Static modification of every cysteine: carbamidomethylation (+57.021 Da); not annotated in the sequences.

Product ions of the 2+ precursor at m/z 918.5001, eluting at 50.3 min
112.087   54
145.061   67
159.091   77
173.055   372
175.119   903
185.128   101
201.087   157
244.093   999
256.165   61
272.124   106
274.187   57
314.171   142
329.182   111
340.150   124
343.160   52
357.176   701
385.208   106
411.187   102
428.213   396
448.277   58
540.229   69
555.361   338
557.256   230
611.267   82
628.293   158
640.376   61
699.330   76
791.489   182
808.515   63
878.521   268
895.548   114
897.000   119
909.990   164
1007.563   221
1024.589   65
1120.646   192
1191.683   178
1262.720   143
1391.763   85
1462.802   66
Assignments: 112.087 -> imm(R-NH3) | 145.061 -> a1 | 173.055 -> b1 | 175.119 -> y1 | 185.128 -> internal AL | 201.087 -> internal AE | 244.093 -> b2 | 256.165 -> internal ALA | 272.124 -> internal AEA | 274.187 -> y2 | 314.171 -> internal LAE | 329.182 -> a3 | 343.160 -> internal AEAA | 357.176 -> b3 | 385.208 -> internal ALAE | 428.213 -> b4 | 448.277 -> y8++ | 555.361 -> y5 | 557.256 -> b5 | 628.293 -> b6 | 640.376 -> y12++ | 699.330 -> b7 | 791.489 -> y7-NH3 | 808.515 -> y7 | 878.521 -> y8-NH3 | 895.548 -> y8 | 909.990 -> prec-NH3++ | 1007.563 -> y9-NH3 | 1024.589 -> y9 | 1120.646 -> y10-NH3 | 1191.683 -> y11-NH3 | 1262.720 -> y12-NH3 | 1391.763 -> y13-NH3 | 1462.802 -> y14-NH3
Suggested sequence: [Carbamyl]-EALAEAALESPRPALVR [confident, 99%]
Matched intensity: 92%; Bond coverage: 13 of 16; Taxon: Homo sapiens; Order taken from the database: P11-R12, P13-L15

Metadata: The sample derives from Homo sapiens. Experimental condition: clinical group: histologically normal; time: adult; material: monocytes; extract: basic reversed-phase peptide fractionation; method: basic reversed-phase fractionation, LTQ Orbitrap Velos; fraction: 03. Digest: trypsin. The experiment used HCD for fragmentation.